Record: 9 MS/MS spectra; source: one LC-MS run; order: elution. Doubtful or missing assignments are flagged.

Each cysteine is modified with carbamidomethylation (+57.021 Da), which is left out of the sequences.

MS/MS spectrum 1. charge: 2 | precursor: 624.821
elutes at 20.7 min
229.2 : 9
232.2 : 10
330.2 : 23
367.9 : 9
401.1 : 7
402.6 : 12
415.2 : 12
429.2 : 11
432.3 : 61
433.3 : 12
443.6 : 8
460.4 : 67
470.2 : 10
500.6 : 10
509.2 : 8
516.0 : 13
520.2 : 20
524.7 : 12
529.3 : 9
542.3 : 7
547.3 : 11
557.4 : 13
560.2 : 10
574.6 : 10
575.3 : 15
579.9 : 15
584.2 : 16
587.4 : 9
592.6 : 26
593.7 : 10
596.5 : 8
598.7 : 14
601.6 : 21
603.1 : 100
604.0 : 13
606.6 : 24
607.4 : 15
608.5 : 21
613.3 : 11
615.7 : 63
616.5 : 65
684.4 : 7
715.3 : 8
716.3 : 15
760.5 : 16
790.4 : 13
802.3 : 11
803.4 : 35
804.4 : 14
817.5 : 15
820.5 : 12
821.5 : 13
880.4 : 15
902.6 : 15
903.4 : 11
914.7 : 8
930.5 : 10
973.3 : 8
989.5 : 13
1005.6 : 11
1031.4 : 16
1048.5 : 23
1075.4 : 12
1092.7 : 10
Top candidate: TVEVSGEDRTR (confidence 0.99)
Elemental formula: C49H85N17O21; Precursor neutral mass: 1247.627 Da
Explained peaks:
229.2 : 9 unassigned
232.2 : 10 unassigned
330.2 : 23 b3
367.9 : 9 unassigned
401.1 : 7 a4
402.6 : 12 unassigned
415.2 : 12 y3-NH3
429.2 : 11 b4
432.3 : 61 y3
433.3 : 12 y3 iso1
443.6 : 8 unassigned
460.4 : 67 y8++
470.2 : 10 unassigned
500.6 : 10 unassigned
509.2 : 8 unassigned
516.0 : 13 unassigned
520.2 : 20 unassigned
524.7 : 12 unassigned
529.3 : 9 unassigned
542.3 : 7 unassigned
547.3 : 11 y4
557.4 : 13 unassigned
560.2 : 10 unassigned
574.6 : 10 y10++
575.3 : 15 unassigned
579.9 : 15 unassigned
584.2 : 16 unassigned
587.4 : 9 unassigned
592.6 : 26 unassigned
593.7 : 10 unassigned
596.5 : 8 unassigned
598.7 : 14 unassigned
601.6 : 21 unassigned
603.1 : 100 unassigned
604.0 : 13 unassigned
606.6 : 24 unassigned
607.4 : 15 unassigned
608.5 : 21 unassigned
613.3 : 11 unassigned
615.7 : 63 p-H2O++
616.5 : 65 unassigned
684.4 : 7 b7-H2O
715.3 : 8 y6-H2O
716.3 : 15 unassigned
760.5 : 16 unassigned
790.4 : 13 unassigned
802.3 : 11 unassigned
803.4 : 35 y7-NH3
804.4 : 14 y7-NH3 iso1
817.5 : 15 b8
820.5 : 12 y7
821.5 : 13 unassigned
880.4 : 15 unassigned
902.6 : 15 unassigned
903.4 : 11 unassigned
914.7 : 8 unassigned
930.5 : 10 unassigned
973.3 : 8 b9
989.5 : 13 unassigned
1005.6 : 11 unassigned
1031.4 : 16 unassigned
1048.5 : 23 y9
1075.4 : 12 unassigned
1092.7 : 10 unassigned

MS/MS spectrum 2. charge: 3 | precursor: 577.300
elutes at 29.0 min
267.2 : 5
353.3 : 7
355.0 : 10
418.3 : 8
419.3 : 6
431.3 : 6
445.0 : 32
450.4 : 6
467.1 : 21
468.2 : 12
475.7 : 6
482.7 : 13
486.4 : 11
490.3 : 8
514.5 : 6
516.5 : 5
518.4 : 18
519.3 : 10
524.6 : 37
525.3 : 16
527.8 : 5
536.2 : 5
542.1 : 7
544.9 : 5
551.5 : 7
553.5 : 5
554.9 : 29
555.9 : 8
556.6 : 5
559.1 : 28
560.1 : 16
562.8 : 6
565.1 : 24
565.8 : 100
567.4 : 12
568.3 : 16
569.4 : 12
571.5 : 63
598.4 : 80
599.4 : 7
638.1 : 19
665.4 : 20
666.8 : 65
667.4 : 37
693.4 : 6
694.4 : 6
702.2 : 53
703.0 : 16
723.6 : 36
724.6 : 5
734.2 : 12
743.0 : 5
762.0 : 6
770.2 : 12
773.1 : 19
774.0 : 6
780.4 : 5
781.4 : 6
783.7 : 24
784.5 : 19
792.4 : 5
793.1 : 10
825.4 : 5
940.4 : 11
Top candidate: QGVIHSGRDDLNQYK (confidence 0.98)
Elemental formula: C73H116N24O25; Precursor neutral mass: 1728.878 Da
Explained peaks:
267.2 : 5 b3-H2O
353.3 : 7 unassigned
355.0 : 10 unassigned
418.3 : 8 b8++
419.3 : 6 unassigned
431.3 : 6 unassigned
445.0 : 32 y11+++
450.4 : 6 unassigned
467.1 : 21 unassigned
468.2 : 12 unassigned
475.7 : 6 b9++
482.7 : 13 y12+++
486.4 : 11 unassigned
490.3 : 8 unassigned
514.5 : 6 unassigned
516.5 : 5 unassigned
518.4 : 18 b5-NH3
519.3 : 10 unassigned
524.6 : 37 unassigned
525.3 : 16 unassigned
527.8 : 5 unassigned
536.2 : 5 unassigned
542.1 : 7 unassigned
544.9 : 5 unassigned
551.5 : 7 unassigned
553.5 : 5 unassigned
554.9 : 29 y9++
555.9 : 8 unassigned
556.6 : 5 unassigned
559.1 : 28 unassigned
560.1 : 16 unassigned
562.8 : 6 unassigned
565.1 : 24 unassigned
565.8 : 100 unassigned
567.4 : 12 unassigned
568.3 : 16 unassigned
569.4 : 12 unassigned
571.5 : 63 p-H2O+++
598.4 : 80 y10++
599.4 : 7 unassigned
638.1 : 19 unassigned
665.4 : 20 y5
666.8 : 65 y11++
667.4 : 37 unassigned
693.4 : 6 unassigned
694.4 : 6 unassigned
702.2 : 53 unassigned
703.0 : 16 unassigned
723.6 : 36 y12++
724.6 : 5 unassigned
734.2 : 12 unassigned
743.0 : 5 unassigned
762.0 : 6 unassigned
770.2 : 12 unassigned
773.1 : 19 y13++
774.0 : 6 unassigned
780.4 : 5 y6
781.4 : 6 unassigned
783.7 : 24 unassigned
784.5 : 19 unassigned
792.4 : 5 unassigned
793.1 : 10 unassigned
825.4 : 5 unassigned
940.4 : 11 unassigned

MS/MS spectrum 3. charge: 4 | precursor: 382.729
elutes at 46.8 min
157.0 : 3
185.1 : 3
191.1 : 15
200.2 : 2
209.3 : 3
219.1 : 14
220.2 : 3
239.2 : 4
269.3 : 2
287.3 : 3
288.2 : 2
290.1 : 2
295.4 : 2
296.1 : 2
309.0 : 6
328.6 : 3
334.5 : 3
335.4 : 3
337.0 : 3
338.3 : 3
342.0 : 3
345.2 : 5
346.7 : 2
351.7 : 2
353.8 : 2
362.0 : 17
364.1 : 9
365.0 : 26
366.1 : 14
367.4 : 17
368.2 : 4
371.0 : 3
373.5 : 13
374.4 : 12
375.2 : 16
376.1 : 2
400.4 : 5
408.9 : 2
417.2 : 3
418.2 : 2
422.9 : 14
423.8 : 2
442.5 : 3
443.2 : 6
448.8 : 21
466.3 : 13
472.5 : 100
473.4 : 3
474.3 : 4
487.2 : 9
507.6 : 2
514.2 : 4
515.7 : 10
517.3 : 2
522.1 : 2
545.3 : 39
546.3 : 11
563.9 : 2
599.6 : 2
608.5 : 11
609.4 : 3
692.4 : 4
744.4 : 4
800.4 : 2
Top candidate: LAKLEEDIAKLER (confidence 0.98)
Elemental formula: C67H118N18O22; Precursor neutral mass: 1526.887 Da
Explained peaks:
157.0 : 3 unassigned
185.1 : 3 b2
191.1 : 15 unassigned
200.2 : 2 unassigned
209.3 : 3 unassigned
219.1 : 14 unassigned
220.2 : 3 unassigned
239.2 : 4 unassigned
269.3 : 2 unassigned
287.3 : 3 unassigned
288.2 : 2 unassigned
290.1 : 2 unassigned
295.4 : 2 unassigned
296.1 : 2 unassigned
309.0 : 6 unassigned
328.6 : 3 unassigned
334.5 : 3 unassigned
335.4 : 3 unassigned
337.0 : 3 unassigned
338.3 : 3 unassigned
342.0 : 3 unassigned
345.2 : 5 unassigned
346.7 : 2 unassigned
351.7 : 2 unassigned
353.8 : 2 unassigned
362.0 : 17 unassigned
364.1 : 9 unassigned
365.0 : 26 unassigned
366.1 : 14 unassigned
367.4 : 17 unassigned
368.2 : 4 unassigned
371.0 : 3 unassigned
373.5 : 13 unassigned
374.4 : 12 unassigned
375.2 : 16 unassigned
376.1 : 2 unassigned
400.4 : 5 unassigned
408.9 : 2 unassigned
417.2 : 3 y3
418.2 : 2 unassigned
422.9 : 14 y7++
423.8 : 2 unassigned
442.5 : 3 unassigned
443.2 : 6 unassigned
448.8 : 21 y11+++
466.3 : 13 unassigned
472.5 : 100 y12+++
473.4 : 3 unassigned
474.3 : 4 unassigned
487.2 : 9 y8++
507.6 : 2 unassigned
514.2 : 4 unassigned
515.7 : 10 unassigned
517.3 : 2 unassigned
522.1 : 2 unassigned
545.3 : 39 y4
546.3 : 11 y4 iso1
563.9 : 2 unassigned
599.6 : 2 unassigned
608.5 : 11 y10++
609.4 : 3 unassigned
692.4 : 4 unassigned
744.4 : 4 unassigned
800.4 : 2 unassigned

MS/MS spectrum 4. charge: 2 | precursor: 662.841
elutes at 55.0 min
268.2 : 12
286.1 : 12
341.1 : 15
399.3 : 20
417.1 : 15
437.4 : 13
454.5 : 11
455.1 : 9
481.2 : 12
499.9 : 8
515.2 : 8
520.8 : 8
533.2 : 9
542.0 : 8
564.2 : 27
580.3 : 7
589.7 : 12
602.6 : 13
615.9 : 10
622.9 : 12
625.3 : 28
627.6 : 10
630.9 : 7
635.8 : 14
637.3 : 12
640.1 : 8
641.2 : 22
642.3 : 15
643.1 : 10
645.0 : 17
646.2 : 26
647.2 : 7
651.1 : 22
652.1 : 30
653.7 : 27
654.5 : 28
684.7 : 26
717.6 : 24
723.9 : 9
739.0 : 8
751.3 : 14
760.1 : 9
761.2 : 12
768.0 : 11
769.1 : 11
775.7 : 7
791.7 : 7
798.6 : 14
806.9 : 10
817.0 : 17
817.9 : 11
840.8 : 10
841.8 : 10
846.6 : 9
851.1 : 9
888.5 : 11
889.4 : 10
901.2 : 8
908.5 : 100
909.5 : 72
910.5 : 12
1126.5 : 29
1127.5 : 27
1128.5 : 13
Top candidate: VVSMPSTSVFDR (confidence 0.70) / other (confidence 0.30)
Precursor neutral mass: 1323.667 Da
Explained peaks:
268.2 : 12 b3-H2O
286.1 : 12 b3
341.1 : 15 unassigned
399.3 : 20 b4-H2O
417.1 : 15 b4
437.4 : 13 y3
454.5 : 11 unassigned
455.1 : 9 unassigned
481.2 : 12 unassigned
499.9 : 8 unassigned
515.2 : 8 unassigned
520.8 : 8 unassigned
533.2 : 9 unassigned
542.0 : 8 unassigned
564.2 : 27 unassigned
580.3 : 7 unassigned
589.7 : 12 unassigned
602.6 : 13 unassigned
615.9 : 10 unassigned
622.9 : 12 unassigned
625.3 : 28 unassigned
627.6 : 10 unassigned
630.9 : 7 unassigned
635.8 : 14 unassigned
637.3 : 12 unassigned
640.1 : 8 unassigned
641.2 : 22 unassigned
642.3 : 15 unassigned
643.1 : 10 unassigned
645.0 : 17 unassigned
646.2 : 26 unassigned
647.2 : 7 unassigned
651.1 : 22 unassigned
652.1 : 30 unassigned
653.7 : 27 p-H2O++
654.5 : 28 unassigned
684.7 : 26 unassigned
717.6 : 24 unassigned
723.9 : 9 unassigned
739.0 : 8 unassigned
751.3 : 14 unassigned
760.1 : 9 unassigned
761.2 : 12 unassigned
768.0 : 11 unassigned
769.1 : 11 unassigned
775.7 : 7 unassigned
791.7 : 7 unassigned
798.6 : 14 unassigned
806.9 : 10 unassigned
817.0 : 17 unassigned
817.9 : 11 unassigned
840.8 : 10 unassigned
841.8 : 10 unassigned
846.6 : 9 unassigned
851.1 : 9 unassigned
888.5 : 11 b9
889.4 : 10 unassigned
901.2 : 8 unassigned
908.5 : 100 y8
909.5 : 72 y8 iso1
910.5 : 12 unassigned
1126.5 : 29 y10
1127.5 : 27 unassigned
1128.5 : 13 unassigned

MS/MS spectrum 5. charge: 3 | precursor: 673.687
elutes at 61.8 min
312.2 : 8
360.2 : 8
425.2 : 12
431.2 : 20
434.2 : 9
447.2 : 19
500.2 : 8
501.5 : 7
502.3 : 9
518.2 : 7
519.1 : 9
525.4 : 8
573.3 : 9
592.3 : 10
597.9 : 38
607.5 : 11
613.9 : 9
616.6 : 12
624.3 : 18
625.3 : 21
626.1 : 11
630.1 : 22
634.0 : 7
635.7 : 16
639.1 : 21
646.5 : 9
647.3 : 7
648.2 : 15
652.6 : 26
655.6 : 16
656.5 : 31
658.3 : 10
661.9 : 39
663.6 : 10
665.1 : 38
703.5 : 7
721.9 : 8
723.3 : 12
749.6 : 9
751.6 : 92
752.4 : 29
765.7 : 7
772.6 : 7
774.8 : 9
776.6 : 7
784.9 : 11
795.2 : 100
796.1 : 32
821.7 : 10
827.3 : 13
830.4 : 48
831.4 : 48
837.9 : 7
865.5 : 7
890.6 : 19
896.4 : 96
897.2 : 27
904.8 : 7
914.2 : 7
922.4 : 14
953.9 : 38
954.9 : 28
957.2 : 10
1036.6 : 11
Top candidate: not identified
Precursor neutral mass: 2018.039 Da

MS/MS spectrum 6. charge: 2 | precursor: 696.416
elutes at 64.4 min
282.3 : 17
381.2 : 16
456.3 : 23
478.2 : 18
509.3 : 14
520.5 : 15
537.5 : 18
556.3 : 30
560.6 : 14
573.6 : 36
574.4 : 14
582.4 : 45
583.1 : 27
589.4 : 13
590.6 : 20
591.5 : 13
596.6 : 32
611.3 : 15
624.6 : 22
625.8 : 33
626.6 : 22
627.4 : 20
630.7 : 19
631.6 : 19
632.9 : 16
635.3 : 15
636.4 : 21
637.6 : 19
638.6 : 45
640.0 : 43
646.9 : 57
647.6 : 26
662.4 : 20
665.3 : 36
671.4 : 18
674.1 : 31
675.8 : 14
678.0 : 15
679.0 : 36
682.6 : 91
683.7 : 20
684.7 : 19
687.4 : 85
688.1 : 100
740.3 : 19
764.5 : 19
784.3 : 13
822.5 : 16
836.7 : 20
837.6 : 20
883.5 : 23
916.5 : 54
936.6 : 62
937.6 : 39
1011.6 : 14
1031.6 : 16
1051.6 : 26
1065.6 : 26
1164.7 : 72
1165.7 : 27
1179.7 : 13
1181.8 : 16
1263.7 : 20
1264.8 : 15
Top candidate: unknown
Precursor neutral mass: 1390.817 Da

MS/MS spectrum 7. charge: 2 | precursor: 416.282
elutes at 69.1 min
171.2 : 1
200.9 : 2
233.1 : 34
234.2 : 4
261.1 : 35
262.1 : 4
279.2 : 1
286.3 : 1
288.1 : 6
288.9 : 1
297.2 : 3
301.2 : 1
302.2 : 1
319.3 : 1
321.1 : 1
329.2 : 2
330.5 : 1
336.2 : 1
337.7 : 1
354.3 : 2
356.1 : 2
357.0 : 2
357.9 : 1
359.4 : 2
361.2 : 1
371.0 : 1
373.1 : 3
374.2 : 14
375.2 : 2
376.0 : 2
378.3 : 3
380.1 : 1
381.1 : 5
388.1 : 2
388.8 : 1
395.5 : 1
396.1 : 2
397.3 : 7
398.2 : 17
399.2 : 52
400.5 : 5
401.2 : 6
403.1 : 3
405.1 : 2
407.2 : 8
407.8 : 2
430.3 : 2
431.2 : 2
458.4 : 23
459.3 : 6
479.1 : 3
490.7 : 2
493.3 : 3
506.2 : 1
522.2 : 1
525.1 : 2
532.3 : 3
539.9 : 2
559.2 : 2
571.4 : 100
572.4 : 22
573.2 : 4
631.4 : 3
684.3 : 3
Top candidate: FLLGILR (confidence 0.75) / other (confidence 0.25)
Precursor neutral mass: 830.549 Da
Explained peaks:
171.2 : 1 unassigned
200.9 : 2 unassigned
233.1 : 34 a2
234.2 : 4 unassigned
261.1 : 35 b2
262.1 : 4 unassigned
279.2 : 1 unassigned
286.3 : 1 unassigned
288.1 : 6 y2
288.9 : 1 unassigned
297.2 : 3 unassigned
301.2 : 1 unassigned
302.2 : 1 unassigned
319.3 : 1 unassigned
321.1 : 1 unassigned
329.2 : 2 unassigned
330.5 : 1 unassigned
336.2 : 1 unassigned
337.7 : 1 unassigned
354.3 : 2 unassigned
356.1 : 2 unassigned
357.0 : 2 unassigned
357.9 : 1 unassigned
359.4 : 2 unassigned
361.2 : 1 unassigned
371.0 : 1 unassigned
373.1 : 3 unassigned
374.2 : 14 b3
375.2 : 2 b3 iso1
376.0 : 2 unassigned
378.3 : 3 unassigned
380.1 : 1 unassigned
381.1 : 5 unassigned
388.1 : 2 unassigned
388.8 : 1 unassigned
395.5 : 1 unassigned
396.1 : 2 unassigned
397.3 : 7 unassigned
398.2 : 17 unassigned
399.2 : 52 unassigned
400.5 : 5 unassigned
401.2 : 6 y3
403.1 : 3 unassigned
405.1 : 2 unassigned
407.2 : 8 unassigned
407.8 : 2 unassigned
430.3 : 2 unassigned
431.2 : 2 unassigned
458.4 : 23 y4
459.3 : 6 y4 iso1
479.1 : 3 unassigned
490.7 : 2 unassigned
493.3 : 3 unassigned
506.2 : 1 unassigned
522.2 : 1 unassigned
525.1 : 2 unassigned
532.3 : 3 unassigned
539.9 : 2 unassigned
559.2 : 2 unassigned
571.4 : 100 y5
572.4 : 22 y5 iso1
573.2 : 4 unassigned
631.4 : 3 unassigned
684.3 : 3 unassigned

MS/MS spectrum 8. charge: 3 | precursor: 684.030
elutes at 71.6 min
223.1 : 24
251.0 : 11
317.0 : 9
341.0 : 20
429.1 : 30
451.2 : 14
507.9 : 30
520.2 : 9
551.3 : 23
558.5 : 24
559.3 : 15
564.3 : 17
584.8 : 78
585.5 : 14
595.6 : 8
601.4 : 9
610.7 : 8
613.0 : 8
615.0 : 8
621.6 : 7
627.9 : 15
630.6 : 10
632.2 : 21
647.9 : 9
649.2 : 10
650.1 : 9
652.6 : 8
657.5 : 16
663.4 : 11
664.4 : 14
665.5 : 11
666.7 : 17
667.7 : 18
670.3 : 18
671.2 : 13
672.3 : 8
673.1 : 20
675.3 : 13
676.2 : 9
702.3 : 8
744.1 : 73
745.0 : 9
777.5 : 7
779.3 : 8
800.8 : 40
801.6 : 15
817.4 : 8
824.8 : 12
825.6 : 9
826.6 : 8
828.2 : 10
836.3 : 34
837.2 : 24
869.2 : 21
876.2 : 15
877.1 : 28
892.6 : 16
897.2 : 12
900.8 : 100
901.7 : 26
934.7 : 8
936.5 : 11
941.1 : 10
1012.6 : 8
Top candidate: SYEALEELTGNAEKVLQR (confidence 0.90)
Elemental formula: C88H144N24O32; Precursor neutral mass: 2049.068 Da
Explained peaks:
223.1 : 24 a2
251.0 : 11 b2
317.0 : 9 unassigned
341.0 : 20 unassigned
429.1 : 30 unassigned
451.2 : 14 b4
507.9 : 30 y9++
520.2 : 9 unassigned
551.3 : 23 unassigned
558.5 : 24 y10++
559.3 : 15 unassigned
564.3 : 17 b5
584.8 : 78 unassigned
585.5 : 14 unassigned
595.6 : 8 unassigned
601.4 : 9 unassigned
610.7 : 8 unassigned
613.0 : 8 unassigned
615.0 : 8 y11++
621.6 : 7 unassigned
627.9 : 15 unassigned
630.6 : 10 unassigned
632.2 : 21 unassigned
647.9 : 9 unassigned
649.2 : 10 unassigned
650.1 : 9 unassigned
652.6 : 8 unassigned
657.5 : 16 unassigned
663.4 : 11 unassigned
664.4 : 14 unassigned
665.5 : 11 unassigned
666.7 : 17 unassigned
667.7 : 18 unassigned
670.3 : 18 unassigned
671.2 : 13 unassigned
672.3 : 8 unassigned
673.1 : 20 unassigned
675.3 : 13 b6-H2O
676.2 : 9 unassigned
702.3 : 8 unassigned
744.1 : 73 y13++
745.0 : 9 unassigned
777.5 : 7 unassigned
779.3 : 8 unassigned
800.8 : 40 y14++
801.6 : 15 unassigned
817.4 : 8 unassigned
824.8 : 12 unassigned
825.6 : 9 unassigned
826.6 : 8 unassigned
828.2 : 10 unassigned
836.3 : 34 y15++
837.2 : 24 unassigned
869.2 : 21 unassigned
876.2 : 15 unassigned
877.1 : 28 unassigned
892.6 : 16 unassigned
897.2 : 12 unassigned
900.8 : 100 y16++
901.7 : 26 unassigned
934.7 : 8 unassigned
936.5 : 11 unassigned
941.1 : 10 unassigned
1012.6 : 8 unassigned

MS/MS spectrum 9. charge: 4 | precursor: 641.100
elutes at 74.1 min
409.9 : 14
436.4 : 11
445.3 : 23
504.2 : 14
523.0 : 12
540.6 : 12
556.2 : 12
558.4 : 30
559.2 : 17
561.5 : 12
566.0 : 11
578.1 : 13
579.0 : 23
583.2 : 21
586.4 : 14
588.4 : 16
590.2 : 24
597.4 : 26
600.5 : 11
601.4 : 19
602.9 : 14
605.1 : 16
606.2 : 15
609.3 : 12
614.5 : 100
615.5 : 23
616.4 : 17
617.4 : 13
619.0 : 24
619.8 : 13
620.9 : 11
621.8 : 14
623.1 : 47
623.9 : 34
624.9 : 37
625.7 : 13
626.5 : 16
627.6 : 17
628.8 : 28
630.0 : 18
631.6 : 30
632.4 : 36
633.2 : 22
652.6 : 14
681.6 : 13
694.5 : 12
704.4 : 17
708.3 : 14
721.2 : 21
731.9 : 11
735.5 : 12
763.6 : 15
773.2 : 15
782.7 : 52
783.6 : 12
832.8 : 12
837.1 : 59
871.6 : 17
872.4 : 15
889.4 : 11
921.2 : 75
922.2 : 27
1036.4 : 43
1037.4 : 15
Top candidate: LTGSGASFPAPIYLTWFKDFSKK (confidence 0.90)
Elemental formula: C124H181N27O32; Precursor neutral mass: 2560.371 Da
Explained peaks:
409.9 : 14 unassigned
436.4 : 11 unassigned
445.3 : 23 unassigned
504.2 : 14 unassigned
523.0 : 12 unassigned
540.6 : 12 unassigned
556.2 : 12 unassigned
558.4 : 30 unassigned
559.2 : 17 unassigned
561.5 : 12 unassigned
566.0 : 11 unassigned
578.1 : 13 unassigned
579.0 : 23 unassigned
583.2 : 21 unassigned
586.4 : 14 unassigned
588.4 : 16 unassigned
590.2 : 24 unassigned
597.4 : 26 unassigned
600.5 : 11 unassigned
601.4 : 19 unassigned
602.9 : 14 unassigned
605.1 : 16 unassigned
606.2 : 15 unassigned
609.3 : 12 unassigned
614.5 : 100 y15+++
615.5 : 23 unassigned
616.4 : 17 unassigned
617.4 : 13 unassigned
619.0 : 24 unassigned
619.8 : 13 unassigned
620.9 : 11 unassigned
621.8 : 14 unassigned
623.1 : 47 b13-H2O++
623.9 : 34 unassigned
624.9 : 37 unassigned
625.7 : 13 unassigned
626.5 : 16 unassigned
627.6 : 17 unassigned
628.8 : 28 unassigned
630.0 : 18 unassigned
631.6 : 30 unassigned
632.4 : 36 unassigned
633.2 : 22 unassigned
652.6 : 14 unassigned
681.6 : 13 unassigned
694.5 : 12 unassigned
704.4 : 17 unassigned
708.3 : 14 unassigned
721.2 : 21 unassigned
731.9 : 11 y11++
735.5 : 12 unassigned
763.6 : 15 unassigned
773.2 : 15 unassigned
782.7 : 52 unassigned
783.6 : 12 unassigned
832.8 : 12 unassigned
837.1 : 59 y13++
871.6 : 17 unassigned
872.4 : 15 unassigned
889.4 : 11 b10
921.2 : 75 y15++
922.2 : 27 unassigned
1036.4 : 43 unassigned
1037.4 : 15 unassigned

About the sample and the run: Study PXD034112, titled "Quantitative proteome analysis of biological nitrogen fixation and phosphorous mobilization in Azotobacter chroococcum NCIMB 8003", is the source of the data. Proteolysis was carried out with trypsin. The measurements used Orbitrap Fusion as the mass spectrometer and CID for fragmentation. Expect fragment mass errors of up to 0.5 m/z.